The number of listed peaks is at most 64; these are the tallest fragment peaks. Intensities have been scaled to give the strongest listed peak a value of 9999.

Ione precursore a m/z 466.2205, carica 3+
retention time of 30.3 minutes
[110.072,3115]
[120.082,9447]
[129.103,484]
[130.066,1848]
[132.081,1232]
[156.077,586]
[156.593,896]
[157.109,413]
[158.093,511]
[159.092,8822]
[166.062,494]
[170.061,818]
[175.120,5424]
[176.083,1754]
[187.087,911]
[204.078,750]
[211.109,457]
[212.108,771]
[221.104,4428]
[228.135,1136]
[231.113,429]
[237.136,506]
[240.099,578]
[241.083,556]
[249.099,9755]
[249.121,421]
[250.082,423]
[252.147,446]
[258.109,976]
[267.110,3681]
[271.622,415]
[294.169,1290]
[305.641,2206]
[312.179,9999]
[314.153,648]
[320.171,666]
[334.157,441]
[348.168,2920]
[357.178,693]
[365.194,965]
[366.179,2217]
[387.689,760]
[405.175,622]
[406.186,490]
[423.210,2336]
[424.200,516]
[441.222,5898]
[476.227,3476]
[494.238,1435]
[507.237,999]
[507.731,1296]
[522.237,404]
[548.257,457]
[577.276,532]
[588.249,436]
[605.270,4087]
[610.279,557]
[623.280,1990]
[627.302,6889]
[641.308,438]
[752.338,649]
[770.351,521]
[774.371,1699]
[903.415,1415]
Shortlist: {"EHVQEFWEHR": "firm"}
Elemental formula: C63H85N19O18
Calculated mass: 1395.6320 Da
Mass error: +5.5 ppm
Cleavages seen: 8 of 9
From protein: Sulfotransferase 4A1 (SULT4A1, Q9BR01)
Neutral mass: 1395.640 Da
Identified fragments: 312.179 y2 | 249.099 b2-H2O | 120.082 F immonium | 159.092 W immonium | 627.302 y4 | 441.222 y3 | 175.120 y1 | 605.270 b5-H2O | 267.110 b2 | 476.227 b4-H2O | 110.072 H immonium | 348.168 b3-H2O | 423.210 y3-H2O | 366.179 b3 | 305.641 y4-NH3++ | 623.280 b5 | 774.371 y5 | 494.238 b4 | 903.415 y6 | 507.731 y7-NH3++ | 294.169 y2-H2O | 228.135 int VQ | 507.237 y7-H2O++ | 258.109 int QE | 365.194 int HVQ | 156.593 y2++ | 212.108 y3-H2O++ | 387.689 y5++ | 357.178 int VQE | 752.338 b6-H2O | 314.153 y4++ | 240.099 int QE-H2O | 610.279 y4-NH3 | 770.351 b6 | 424.200 y3-NH3 | 158.093 y1-NH3 | 237.136 int HV | 334.157 int FW | 157.109 y1-H2O

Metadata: Organism(s): Homo sapiens. Fragmentation technique: HCD.